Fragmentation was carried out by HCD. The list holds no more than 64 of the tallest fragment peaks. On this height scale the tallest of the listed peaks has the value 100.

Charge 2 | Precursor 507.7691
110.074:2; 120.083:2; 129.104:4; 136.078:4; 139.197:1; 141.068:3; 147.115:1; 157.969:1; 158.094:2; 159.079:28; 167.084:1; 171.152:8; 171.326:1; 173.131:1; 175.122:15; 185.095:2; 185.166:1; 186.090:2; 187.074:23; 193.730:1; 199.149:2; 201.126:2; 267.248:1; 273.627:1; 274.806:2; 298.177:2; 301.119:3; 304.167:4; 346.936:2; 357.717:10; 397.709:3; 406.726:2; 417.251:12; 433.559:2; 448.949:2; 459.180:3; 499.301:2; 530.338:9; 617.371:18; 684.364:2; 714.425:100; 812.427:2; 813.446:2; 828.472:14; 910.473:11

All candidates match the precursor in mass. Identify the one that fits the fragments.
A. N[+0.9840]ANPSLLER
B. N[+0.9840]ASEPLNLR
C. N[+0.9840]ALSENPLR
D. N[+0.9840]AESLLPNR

A, N[+0.9840]ANPSLLER. Totals of matched b and y ions: 10 for A, 3 for B, 4 for C and 4 for D.

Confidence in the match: very high
Annotated peaks:
714.425	y6
159.079	a2
187.074	b2
617.371	y5
175.122	y1
828.472	y7
417.251	y3
357.717	y6++
530.338	y4
304.167	y2
301.119	b3
186.090	AN internal
158.094	y1-NH3
201.126	SL internal
185.095	PS internal
167.084	PS-H2O internal
173.131	SL-CO internal